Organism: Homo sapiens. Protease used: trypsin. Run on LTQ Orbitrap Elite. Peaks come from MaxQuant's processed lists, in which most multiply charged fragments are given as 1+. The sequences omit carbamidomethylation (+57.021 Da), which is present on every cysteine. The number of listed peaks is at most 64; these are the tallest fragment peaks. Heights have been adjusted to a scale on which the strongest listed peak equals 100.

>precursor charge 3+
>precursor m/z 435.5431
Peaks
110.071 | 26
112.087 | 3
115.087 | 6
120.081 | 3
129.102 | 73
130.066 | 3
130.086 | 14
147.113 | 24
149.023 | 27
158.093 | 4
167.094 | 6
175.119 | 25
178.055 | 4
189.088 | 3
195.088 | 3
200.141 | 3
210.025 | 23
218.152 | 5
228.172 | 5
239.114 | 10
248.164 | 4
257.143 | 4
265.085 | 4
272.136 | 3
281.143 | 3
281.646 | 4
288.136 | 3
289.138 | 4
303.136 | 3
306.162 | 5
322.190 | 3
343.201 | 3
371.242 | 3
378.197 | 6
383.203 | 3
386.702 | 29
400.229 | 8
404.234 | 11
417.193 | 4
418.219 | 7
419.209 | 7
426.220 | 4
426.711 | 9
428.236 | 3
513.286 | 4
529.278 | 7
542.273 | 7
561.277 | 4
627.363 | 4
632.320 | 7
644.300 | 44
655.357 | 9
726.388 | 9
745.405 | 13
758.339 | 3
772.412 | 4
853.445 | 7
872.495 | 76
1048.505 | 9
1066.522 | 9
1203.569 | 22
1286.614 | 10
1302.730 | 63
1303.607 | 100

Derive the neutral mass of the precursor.
1303.607 Da; that is (m/z − 1.00728) times 3.

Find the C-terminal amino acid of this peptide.
Lysine (K)

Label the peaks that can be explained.
147.113 (y1); 248.164 (y2); 513.286 (y4); 257.143 (y4 2+); 1066.522 (y8); 1203.569 (y9); 239.114 (b2); 129.102 (y1-H2O); 130.086 (y1-NH3); 632.320 (y5-H2O); 1048.505 (y8-H2O); 110.071 (immonium H)

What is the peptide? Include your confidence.
THEWTHHQTK, 0.95